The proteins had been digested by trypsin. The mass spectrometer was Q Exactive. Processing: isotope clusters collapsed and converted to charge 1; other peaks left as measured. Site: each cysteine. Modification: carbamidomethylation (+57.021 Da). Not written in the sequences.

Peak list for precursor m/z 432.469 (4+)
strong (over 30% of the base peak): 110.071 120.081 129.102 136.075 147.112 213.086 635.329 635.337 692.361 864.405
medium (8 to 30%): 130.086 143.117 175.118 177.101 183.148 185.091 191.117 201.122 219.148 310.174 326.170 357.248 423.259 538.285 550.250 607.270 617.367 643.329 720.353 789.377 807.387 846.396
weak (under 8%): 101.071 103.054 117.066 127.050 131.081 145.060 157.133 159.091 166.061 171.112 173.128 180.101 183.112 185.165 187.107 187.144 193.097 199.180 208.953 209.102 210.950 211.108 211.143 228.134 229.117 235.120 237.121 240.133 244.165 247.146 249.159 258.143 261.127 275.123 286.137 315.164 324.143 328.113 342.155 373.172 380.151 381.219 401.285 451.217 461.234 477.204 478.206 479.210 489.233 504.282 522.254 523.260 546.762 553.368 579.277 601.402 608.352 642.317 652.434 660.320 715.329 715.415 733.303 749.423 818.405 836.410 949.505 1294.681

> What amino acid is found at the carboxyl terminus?
K = lysine.

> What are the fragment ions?
147.112 y1, 310.174 y2, 423.259 y3, 538.285 y4, 635.337 y5, 342.155 b3, 479.210 b4, 550.250 b5, 607.270 b6, 720.353 b7, 807.387 b8, 864.405 b9, 546.762 b11++, 129.102 y1-H2O, 130.086 y1-NH3, 324.143 b3-H2O, 789.377 b8-H2O, 846.396 b9-H2O, 177.101 a2, 451.217 a4, 522.254 a5, 579.277 a6, 692.361 a7, 836.410 a9, 117.066 internal SG-CO, 127.050 internal SG-H2O, 143.117 internal GI-CO, 145.060 internal SG, 171.112 internal GI, 173.128 internal IS-CO, 183.112 internal IS-H2O, 185.091 internal DP-CO, 201.122 internal IS, 209.102 internal HA, 213.086 internal DP, 229.117 internal LD, 240.133 internal GIS-H2O, 258.143 internal GIS, 275.123 internal HH, 286.137 internal GLD, 315.164 internal GISG, 326.170 internal LDP, 328.113 internal DPD, 373.172 internal SGLD, 489.233 internal PDLY, 110.071 H immonium, 120.081 F immonium, 136.075 Y immonium

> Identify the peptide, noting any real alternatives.
1. GFHHAGISGLDPDLYK, probability 99%

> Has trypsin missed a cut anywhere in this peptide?
There are none.

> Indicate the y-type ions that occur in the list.
y1, y2, y3, y4 and y5.

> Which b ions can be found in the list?
b3, b4, b5, b6, b7, b8, b9 and b11.

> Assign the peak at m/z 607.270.
m/z 607.270 is identified as b6, representing the first 6 residues (GFHHAG), charge 1+.